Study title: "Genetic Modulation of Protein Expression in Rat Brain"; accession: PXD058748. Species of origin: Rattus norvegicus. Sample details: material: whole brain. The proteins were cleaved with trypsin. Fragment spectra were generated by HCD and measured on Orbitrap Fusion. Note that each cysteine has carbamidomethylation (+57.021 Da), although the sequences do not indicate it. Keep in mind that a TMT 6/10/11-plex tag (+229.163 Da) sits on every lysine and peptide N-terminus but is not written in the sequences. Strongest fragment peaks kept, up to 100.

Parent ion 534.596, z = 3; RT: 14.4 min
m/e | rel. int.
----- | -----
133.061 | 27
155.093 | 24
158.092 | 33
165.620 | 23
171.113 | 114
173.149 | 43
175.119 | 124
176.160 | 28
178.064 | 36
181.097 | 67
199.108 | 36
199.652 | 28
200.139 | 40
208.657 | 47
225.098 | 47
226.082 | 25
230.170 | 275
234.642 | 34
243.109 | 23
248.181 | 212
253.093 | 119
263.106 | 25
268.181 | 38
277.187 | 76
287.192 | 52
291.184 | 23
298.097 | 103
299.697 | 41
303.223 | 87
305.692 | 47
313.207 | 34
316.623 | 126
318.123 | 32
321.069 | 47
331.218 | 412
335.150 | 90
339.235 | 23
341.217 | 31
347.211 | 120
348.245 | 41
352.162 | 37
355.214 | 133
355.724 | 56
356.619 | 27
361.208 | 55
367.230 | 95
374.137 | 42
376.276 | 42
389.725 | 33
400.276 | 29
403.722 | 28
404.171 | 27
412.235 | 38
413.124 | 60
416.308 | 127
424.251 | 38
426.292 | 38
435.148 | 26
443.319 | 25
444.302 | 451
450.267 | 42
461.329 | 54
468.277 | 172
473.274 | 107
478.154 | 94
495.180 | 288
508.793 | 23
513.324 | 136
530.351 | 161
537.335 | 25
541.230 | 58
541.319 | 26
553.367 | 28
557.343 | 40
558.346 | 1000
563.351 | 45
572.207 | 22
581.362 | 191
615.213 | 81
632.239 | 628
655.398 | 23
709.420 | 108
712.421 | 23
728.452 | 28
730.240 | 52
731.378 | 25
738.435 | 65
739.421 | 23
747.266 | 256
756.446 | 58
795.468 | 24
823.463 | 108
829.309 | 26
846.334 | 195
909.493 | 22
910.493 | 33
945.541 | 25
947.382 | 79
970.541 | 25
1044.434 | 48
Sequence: TINPTVDHCCR, 99%
Chemical formula: C62[13C]4H109N20[15N]O21S2 | Calculated mass: 1600.7653 Da | Matched intensity: 64% | Backbone bonds with an ion: 10 of 10 | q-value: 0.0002 | Neutral mass: 1600.766 Da
Assignments: 158.09 y(1)-NH3, 171.11 int(PT-CO), 175.12 y(1), 181.10 int(PT-H2O), 199.11 int(PT), 225.10 int(DH-CO), 230.17 cleaved tag, 253.09 int(DH), 298.10 int(HC), 303.22 a(1), 316.62 y(4)^2, 318.12 y(2)-NH3, 321.07 int(CC), 331.22 b(1), 335.15 y(2), 352.16 int(VDH), 374.14 y(5)^2, 413.12 int(DHC), 416.31 a(2), 426.29 b(2)-H2O, 444.30 b(2), 478.15 y(3)-NH3, 495.18 y(3), 530.35 a(3), 541.32 b(3)-NH3, 558.35 b(3), 615.21 y(4)-NH3, 632.24 y(4), 655.40 b(4), 728.45 a(5), 730.24 y(5)-NH3, 738.44 b(5)-H2O, 739.42 b(5)-NH3, 747.27 y(5), 756.45 b(5), 829.31 y(6)-NH3, 846.33 y(6), 947.38 y(7), 970.54 b(7), 1044.43 y(8)